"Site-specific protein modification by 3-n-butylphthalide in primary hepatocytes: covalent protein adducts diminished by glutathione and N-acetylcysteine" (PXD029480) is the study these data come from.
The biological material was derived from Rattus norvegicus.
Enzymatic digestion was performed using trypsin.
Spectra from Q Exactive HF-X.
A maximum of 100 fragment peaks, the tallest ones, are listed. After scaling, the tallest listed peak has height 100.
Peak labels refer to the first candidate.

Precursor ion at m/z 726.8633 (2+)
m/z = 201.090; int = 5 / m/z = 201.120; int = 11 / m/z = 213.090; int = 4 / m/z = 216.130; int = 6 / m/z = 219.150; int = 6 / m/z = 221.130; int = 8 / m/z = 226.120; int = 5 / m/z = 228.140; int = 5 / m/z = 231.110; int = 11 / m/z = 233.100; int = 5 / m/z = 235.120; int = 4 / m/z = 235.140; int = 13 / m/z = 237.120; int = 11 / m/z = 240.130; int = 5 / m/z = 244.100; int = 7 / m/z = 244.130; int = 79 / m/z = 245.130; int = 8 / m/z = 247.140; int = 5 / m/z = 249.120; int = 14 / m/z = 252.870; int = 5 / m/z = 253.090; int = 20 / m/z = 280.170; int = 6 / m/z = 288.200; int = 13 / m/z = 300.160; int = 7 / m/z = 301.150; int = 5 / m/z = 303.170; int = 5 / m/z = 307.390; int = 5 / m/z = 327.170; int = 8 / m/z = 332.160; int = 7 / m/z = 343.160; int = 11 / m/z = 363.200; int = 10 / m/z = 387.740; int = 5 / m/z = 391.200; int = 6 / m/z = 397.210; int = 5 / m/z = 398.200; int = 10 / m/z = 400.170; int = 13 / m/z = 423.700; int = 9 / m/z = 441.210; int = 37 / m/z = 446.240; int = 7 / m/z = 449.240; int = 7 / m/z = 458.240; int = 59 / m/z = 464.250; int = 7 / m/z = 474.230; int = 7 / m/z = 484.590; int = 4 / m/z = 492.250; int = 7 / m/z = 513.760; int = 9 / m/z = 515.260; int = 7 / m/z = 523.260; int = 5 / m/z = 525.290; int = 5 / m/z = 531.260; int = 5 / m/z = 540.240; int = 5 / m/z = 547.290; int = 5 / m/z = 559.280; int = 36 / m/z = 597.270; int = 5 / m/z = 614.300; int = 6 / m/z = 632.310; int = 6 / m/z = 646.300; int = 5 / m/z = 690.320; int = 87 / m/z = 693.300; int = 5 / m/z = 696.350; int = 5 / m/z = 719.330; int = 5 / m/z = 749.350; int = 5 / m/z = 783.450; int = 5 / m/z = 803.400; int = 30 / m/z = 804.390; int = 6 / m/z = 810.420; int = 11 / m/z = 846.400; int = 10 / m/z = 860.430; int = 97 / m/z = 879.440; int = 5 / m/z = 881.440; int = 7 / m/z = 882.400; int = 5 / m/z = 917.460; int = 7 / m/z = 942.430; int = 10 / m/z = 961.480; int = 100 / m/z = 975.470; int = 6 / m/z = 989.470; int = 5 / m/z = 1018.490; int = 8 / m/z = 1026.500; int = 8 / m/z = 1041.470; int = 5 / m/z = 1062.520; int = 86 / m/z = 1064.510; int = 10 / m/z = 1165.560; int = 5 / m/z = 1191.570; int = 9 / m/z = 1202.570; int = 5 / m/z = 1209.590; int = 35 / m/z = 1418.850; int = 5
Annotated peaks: y9 at 961.480 | y8 at 860.430 | y6 at 690.320 | y10 at 1062.520 | b3 at 244.130 | y4 at 458.240 | y4-NH3 at 441.210 | y5 at 559.280 | y11 at 1209.590 | y7 at 803.400 | a4 at 363.200 | y11-H2O at 1191.570 | IM internal at 245.130 | VFTT internal at 449.240 | b5-H2O at 474.230 | b5 at 492.250 | a5 at 464.250 | b4 at 391.200 | a3 at 216.130 | b7-H2O at 632.310 | y10-NH3++ at 523.260 | b3-H2O at 226.120
Best match: SGVFTTGIMTPGER, probability 99%
Mods: none
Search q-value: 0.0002
Organism: Rattus norvegicus
Peptide ends: one end was not made by the enzyme